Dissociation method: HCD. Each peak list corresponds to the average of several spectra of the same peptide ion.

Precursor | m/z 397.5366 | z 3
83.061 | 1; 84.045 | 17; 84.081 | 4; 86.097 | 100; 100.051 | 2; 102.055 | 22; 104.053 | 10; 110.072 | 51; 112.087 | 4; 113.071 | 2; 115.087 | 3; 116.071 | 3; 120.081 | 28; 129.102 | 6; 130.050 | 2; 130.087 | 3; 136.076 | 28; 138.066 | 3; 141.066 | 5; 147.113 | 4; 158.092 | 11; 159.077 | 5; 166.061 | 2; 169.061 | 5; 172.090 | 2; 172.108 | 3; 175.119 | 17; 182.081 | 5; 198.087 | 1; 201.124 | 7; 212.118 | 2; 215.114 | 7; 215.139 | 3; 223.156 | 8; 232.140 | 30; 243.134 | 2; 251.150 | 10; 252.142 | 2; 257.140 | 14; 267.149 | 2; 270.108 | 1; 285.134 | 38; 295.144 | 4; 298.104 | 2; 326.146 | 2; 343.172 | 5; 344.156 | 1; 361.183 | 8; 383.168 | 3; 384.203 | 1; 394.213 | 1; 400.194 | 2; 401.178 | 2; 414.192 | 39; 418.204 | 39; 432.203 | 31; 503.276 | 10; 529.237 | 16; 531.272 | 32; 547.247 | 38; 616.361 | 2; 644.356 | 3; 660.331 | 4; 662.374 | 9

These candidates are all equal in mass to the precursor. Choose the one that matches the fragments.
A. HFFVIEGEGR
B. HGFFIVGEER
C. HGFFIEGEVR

A

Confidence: confident, 99%
Peak annotations: 175.119 = y1 | 232.140 = y2 | 361.183 = y3 | 418.204 = y4 | 547.247 = y5 | 660.331 = y6 | 285.134 = b2 | 432.203 = b3 | 531.272 = b4 | 644.356 = b5 | 158.092 = y1-NH3 | 215.114 = y2-NH3 | 343.172 = y3-H2O | 344.156 = y3-NH3 | 172.090 = y3-H2O++ | 400.194 = y4-H2O | 401.178 = y4-NH3 | 529.237 = y5-H2O | 414.192 = b3-H2O | 257.140 = a2 | 503.276 = a4 | 616.361 = a5 | 215.139 = IE-CO internal | 243.134 = IE internal | 267.149 = FF-CO internal | 295.144 = FF internal | 394.213 = FFV internal | 84.045 = imm. E-H2O | 86.097 = imm. L/I | 102.055 = imm. E | 110.072 = imm. H | 112.087 = imm. R-NH3 | 120.081 = imm. F